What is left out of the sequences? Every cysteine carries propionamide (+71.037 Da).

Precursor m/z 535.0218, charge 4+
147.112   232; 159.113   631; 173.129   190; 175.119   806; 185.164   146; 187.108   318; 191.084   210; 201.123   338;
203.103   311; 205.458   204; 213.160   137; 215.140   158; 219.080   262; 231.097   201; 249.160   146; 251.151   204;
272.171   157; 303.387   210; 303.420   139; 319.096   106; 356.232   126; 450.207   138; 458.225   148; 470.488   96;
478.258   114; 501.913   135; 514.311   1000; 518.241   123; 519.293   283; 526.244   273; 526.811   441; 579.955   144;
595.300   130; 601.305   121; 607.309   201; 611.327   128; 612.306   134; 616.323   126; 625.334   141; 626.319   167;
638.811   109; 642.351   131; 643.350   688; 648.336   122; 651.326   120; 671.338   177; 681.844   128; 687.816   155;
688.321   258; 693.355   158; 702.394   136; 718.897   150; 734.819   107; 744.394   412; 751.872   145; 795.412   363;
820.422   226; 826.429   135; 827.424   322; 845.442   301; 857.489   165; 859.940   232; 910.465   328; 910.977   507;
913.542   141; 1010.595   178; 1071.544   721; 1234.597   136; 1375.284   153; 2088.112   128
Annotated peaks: y5 (514.311), y10 (1071.544), y6 (643.350), y7 (744.394), y15^2+ (795.412), y17^2+ (910.465), y8-18 (827.424), y8 (845.442), b2 (219.080), b13-18^2+ (688.321), y1 (147.112), y16^2+ (859.940), a2 (191.084), y17^3+ (607.309), y6-17 (626.319), y6-18 (625.334), y11 (1234.597), y12^2+ (681.844)
Potential peptides:
- MSVTEGGIKYPETTEGGRPK	99%
Modifications: none | Calculated monoisotopic mass: 2136.0521 Da | Precursor error: +2.8 ppm | Backbone bonds with an ion: 12 of 19 | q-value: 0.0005 | From protein: DNA-directed RNA polymerase II subunit RPB1 (POLR2A, P24928) | Residues: 34-53 | Species: Homo sapiens | Stretches of unproven order: M1-S2, G6-I8, P11-E12, G16-P19

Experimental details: The sample material stems from Homo sapiens. Sample details: material: anti-Flag immunoprecipitate from whole-cell lysate; extract: Flag affinity pull-down, SDS-PAGE gel bands. The protease used was trypsin. Instrument: Q Exactive HF; fragmentation: HCD.